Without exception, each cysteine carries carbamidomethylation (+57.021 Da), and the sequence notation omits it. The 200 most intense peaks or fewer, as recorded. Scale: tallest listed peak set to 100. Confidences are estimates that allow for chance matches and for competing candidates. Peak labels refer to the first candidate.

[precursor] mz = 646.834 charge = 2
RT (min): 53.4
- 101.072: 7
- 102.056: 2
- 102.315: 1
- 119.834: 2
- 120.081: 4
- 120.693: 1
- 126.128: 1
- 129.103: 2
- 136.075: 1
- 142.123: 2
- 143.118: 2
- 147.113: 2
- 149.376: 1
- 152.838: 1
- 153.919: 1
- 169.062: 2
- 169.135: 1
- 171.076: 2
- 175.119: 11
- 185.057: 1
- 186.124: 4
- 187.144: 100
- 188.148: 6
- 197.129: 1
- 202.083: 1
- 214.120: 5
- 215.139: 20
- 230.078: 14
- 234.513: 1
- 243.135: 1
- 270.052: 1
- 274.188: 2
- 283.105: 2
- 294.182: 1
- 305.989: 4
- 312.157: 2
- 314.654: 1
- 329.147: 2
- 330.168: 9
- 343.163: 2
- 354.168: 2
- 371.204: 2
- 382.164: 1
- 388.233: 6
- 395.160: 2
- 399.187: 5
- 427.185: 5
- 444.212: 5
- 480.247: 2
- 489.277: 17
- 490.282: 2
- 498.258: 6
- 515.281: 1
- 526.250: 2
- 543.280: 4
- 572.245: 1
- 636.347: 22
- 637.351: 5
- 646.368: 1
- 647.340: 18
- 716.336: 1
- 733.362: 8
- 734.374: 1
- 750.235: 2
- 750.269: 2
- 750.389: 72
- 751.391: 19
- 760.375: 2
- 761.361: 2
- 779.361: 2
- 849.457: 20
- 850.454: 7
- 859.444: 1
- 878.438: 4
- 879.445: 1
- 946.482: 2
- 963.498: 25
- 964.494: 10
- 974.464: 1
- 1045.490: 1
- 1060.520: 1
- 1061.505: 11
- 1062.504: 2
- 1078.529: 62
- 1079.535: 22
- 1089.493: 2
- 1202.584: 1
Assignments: 187.144 (a2), 750.389 (y6), 1078.529 (y9), 963.498 (y8), 636.347 (y5), 1079.535 (y9 isotope), 849.457 (y7), 215.139 (b2), 751.391 (y6 isotope), 489.277 (y4), 230.078 (int DN), 175.119 (y1), 1061.505 (y9-NH3), 964.494 (y8 isotope), 330.168 (b3), 733.362 (y6-NH3), 850.454 (y7 isotope), 188.148 (a2 isotope), 388.233 (y3), 444.212 (b4), 637.351 (y5 isotope), 427.185 (b4-NH3), 214.120 (int NV), 543.280 (b5), 186.124 (int NV-CO), 120.081 (immonium F), 1062.504 (y9-NH3 isotope), 343.163 (int LDN), 526.250 (b5-NH3), 329.147 (int DNV), 274.188 (y2), 312.157 (b3-H2O), 946.482 (y8-NH3), 490.282 (y4 isotope), 371.204 (y3-NH3), 197.129 (b2-H2O), 202.083 (int DN-CO), 1060.520 (y9-H2O), 515.281 (a5)
ID: TLDNVNFTNVR (99%)
Elemental formula: C55H89N17O19
Share of listed intensity explained: 83%
Cleavages seen: 9 of 10
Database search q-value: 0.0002
Protein: Iron-only hydrogenase, catalytic subunit HymC-like (CD630_34070, Q180Q5)
Residues: 444-454
Measured neutral mass: 1291.653 Da

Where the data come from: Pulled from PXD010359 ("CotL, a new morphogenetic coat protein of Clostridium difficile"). Species: Clostridioides difficile 630. The sample was digested using trypsin. These are HCD spectra acquired on Q Exactive HF.